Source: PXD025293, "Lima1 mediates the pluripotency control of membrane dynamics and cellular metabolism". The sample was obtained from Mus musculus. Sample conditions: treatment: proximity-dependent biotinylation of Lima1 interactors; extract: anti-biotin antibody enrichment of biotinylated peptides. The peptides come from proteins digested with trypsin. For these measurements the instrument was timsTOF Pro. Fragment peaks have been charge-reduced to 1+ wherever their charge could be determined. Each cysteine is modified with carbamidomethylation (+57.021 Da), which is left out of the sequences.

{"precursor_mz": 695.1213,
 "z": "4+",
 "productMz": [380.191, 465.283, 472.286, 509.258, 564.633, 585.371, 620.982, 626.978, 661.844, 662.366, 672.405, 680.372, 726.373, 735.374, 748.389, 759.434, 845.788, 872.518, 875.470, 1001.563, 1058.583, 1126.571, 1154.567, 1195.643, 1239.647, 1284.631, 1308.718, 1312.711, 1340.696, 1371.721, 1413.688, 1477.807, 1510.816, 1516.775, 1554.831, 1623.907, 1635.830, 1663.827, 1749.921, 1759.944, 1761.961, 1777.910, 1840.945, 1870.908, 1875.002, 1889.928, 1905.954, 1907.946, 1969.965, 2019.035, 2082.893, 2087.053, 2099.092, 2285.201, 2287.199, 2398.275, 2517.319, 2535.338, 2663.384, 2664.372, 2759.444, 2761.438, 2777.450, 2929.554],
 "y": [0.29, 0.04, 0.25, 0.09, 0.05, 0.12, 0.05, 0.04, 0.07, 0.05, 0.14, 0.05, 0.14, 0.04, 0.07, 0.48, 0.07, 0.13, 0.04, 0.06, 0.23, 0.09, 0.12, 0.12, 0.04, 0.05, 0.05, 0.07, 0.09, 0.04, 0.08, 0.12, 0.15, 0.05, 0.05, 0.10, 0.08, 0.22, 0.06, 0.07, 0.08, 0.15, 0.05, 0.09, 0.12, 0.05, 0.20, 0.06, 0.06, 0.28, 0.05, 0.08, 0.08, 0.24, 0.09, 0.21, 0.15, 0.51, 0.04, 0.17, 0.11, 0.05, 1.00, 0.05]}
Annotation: b3 = 380.191; y4 = 472.286; b9^2+ = 509.258; y5 = 585.371; y6 = 672.405; b13-H2O^2+ = 726.373; b13^2+ = 735.374; b7-H2O = 748.389; y7 = 759.434; y23^3+ = 845.788; y8 = 872.518; y9 = 1001.563; y10 = 1058.583; a10 = 1126.571; b10 = 1154.567; y11 = 1195.643; y12 = 1308.718; y14 = 1510.816; y15 = 1623.907; y17 = 1875.002; b17 = 1905.954; b18 = 2019.035; y19 = 2099.092; y21 = 2285.201; y22 = 2398.275; y23-H2O = 2517.319; y23 = 2535.338; y24 = 2664.372; parent = 2777.450
Possible sequences:
1) LEHLSVSHNHLTTLHGELSSLPSLR | 0.99
Share of listed intensity explained: 70%
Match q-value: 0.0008
Taxon: Mus musculus
Measured neutral mass: 2776.456 Da
Order not shown by the fragments: S5-V6, S7-H8, P22-R25